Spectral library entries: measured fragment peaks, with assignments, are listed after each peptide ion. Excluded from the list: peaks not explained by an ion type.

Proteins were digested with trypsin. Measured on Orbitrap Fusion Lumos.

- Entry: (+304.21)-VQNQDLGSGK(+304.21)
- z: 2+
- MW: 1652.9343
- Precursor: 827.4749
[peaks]
305.2142	37 "tag ion"
376.2879	40 "a1"
404.2827	100 "b1"
451.3197	20 "y1"
486.1948	5 "int. QNQD"
504.3473	5 "a2"
508.3410	34 "y2"
532.3411	40 "b2"
595.3731	31 "y3"
618.3889	5 "a3"
646.3853	27 "b3"
652.3948	78 "y4"
746.4471	8 "a4"
765.4785	79 "y5"
774.4426	28 "b4"
818.4706	17 "prec-H2O++"
818.9620	49 "prec-NH3++"
872.4424	8 "b5-NH3"
880.5057	37 "y6"
889.4693	97 "b5"
974.5587	6 "a6"
991.5397	7 "y7-NH3"
1002.5551	38 "b6"
1008.5646	18 "y7"
1059.5737	18 "b7"
1105.5831	4 "y8-NH3"
1118.6045	4 "a8"
1122.6066	32 "y8"
1128.5985	5 "b8-H2O"
1146.6084	17 "b8"
1203.6241	7 "b9"
1232.6559	9 "y9-H2O"
1233.6394	21 "y9-NH3"
1250.6652	36 "y9"
Chance of being right: 0.99

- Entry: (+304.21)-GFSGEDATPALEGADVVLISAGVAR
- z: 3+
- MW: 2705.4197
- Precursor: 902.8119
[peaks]
141.1020	6 "int. PA-CO"
169.0965	14 "int. PA"
175.1182	5 "y1"
187.0708	5 "int. GE"
243.1341	7 "int. LE"
282.1811	16 "int. PAL"
288.1180	3 "int. DAT"
300.1542	4 "int. LEG"
362.2350	7 "b1"
373.1343	4 "int. GEDA"
383.2289	5 "int. TPAL"
402.2443	17 "y4"
411.2226	21 "int. PALE"
468.2454	6 "int. PALEG"
473.2819	14 "y5"
509.3029	9 "b2"
560.3131	38 "y6"
596.3362	17 "b3"
653.3537	17 "b4"
673.3966	31 "y7"
782.3984	23 "b5"
786.4794	39 "y8"
885.5482	36 "y9"
897.4217	36 "b6"
940.4689	4 "a7"
968.4631	41 "b7"
984.6161	20 "y10"
1041.5150	9 "a8"
1051.4983	26 "b8-H2O"
1069.5084	100 "b8"
1099.6440	26 "y11"
1170.6814	11 "y12"
1227.7002	46 "y13"
1237.5947	10 "b10"
1350.6851	8 "b11"
1356.7408	18 "y14"
1357.7528	19 "y14 iso1"
1469.8287	10 "y15"
1637.9113	15 "y17"
Chance of being right: 0.99

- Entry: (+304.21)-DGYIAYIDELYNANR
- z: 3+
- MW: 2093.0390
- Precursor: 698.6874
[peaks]
136.0754	57 "immonium Y"
175.1185	8 "y1"
207.1128	5 "int. AY-CO"
235.1073	5 "int. AY"
245.0773	7 "int. DE"
272.1352	5 "y2-NH3"
289.1614	5 "y2"
305.2145	3 "tag ion"
343.1724	2 "y3-NH3"
358.1590	8 "int. IDE"
360.1986	7 "y3"
392.1804	8 "int. YID"
420.2409	8 "b1"
457.2147	5 "y4-NH3"
474.2411	20 "y4"
477.2627	17 "b2"
612.3301	20 "a3"
620.2784	5 "y5-NH3"
637.3035	47 "y5"
640.3250	100 "b3"
725.4154	8 "a4"
750.3884	21 "y6"
753.4084	58 "b4"
796.4525	2 "a5"
824.4459	98 "b5"
861.4230	5 "y7-H2O"
862.4059	3 "y7-NH3"
879.4298	21 "y7"
959.5162	5 "a6"
976.4529	2 "y8-H2O"
977.4321	4 "y8-NH3"
987.5096	23 "b6"
994.4569	50 "y8"
1090.5227	2 "y9-NH3"
1100.5895	2 "b7"
1101.5985	2 "b7 iso1"
1107.5387	15 "y9"
1215.6134	2 "b8"
1270.6012	8 "y10"
1341.6406	4 "y11"
Chance of being right: 0.99